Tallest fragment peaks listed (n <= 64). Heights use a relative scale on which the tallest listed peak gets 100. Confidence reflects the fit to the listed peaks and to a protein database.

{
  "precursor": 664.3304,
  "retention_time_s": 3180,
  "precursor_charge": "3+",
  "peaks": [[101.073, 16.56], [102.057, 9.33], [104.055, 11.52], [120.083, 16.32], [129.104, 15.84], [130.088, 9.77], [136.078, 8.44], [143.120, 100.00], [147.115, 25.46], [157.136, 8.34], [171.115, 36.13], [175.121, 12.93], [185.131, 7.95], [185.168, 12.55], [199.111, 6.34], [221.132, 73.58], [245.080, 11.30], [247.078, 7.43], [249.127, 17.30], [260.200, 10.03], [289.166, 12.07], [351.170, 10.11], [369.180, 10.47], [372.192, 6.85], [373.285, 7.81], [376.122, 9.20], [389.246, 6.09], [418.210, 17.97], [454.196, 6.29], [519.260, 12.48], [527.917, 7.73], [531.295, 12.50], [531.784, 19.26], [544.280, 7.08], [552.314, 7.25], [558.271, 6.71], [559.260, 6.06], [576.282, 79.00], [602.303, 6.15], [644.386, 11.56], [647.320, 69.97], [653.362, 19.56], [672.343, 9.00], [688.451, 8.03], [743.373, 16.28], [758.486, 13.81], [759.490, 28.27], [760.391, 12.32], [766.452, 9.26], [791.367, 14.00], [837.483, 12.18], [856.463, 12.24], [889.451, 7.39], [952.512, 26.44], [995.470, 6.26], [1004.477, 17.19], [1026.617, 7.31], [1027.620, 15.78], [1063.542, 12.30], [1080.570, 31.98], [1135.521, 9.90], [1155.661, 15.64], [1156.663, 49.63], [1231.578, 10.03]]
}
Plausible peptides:
  SDKNVQALMDELAGTENR, probability 0.99
Chemical formula: C80H135N25O32S
Calculated mass: 1989.9426 Da
Precursor mass error: +13.4 ppm
Share of listed intensity explained: 32%
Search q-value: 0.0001
Peak labels: 101.073 (imm Q), 102.057 (imm E), 104.055 (imm M), 175.121 (y(1)), 289.166 (y(2)), 372.192 (b(7)++), 376.122 (internal MDE), 418.210 (y(3)), 519.260 (y(4)), 544.280 (b(5)), 558.271 (y(5)-H2O), 559.260 (y(10)-H2O++), 576.282 (y(5)), 647.320 (y(6)), 672.343 (b(6)), 743.373 (b(7)), 856.463 (b(8)), 889.451 (y(8)), 1004.477 (y(9)), 1135.521 (y(10)), 1231.578 (b(11))

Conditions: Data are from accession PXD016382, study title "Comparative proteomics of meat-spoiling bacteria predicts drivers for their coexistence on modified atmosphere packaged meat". The sample: material: bacterial cells; medium: meat simulation medium; time: exponential growth phase. The protein sample was treated with trypsin for digestion. Setup: Q Exactive HF-X, HCD.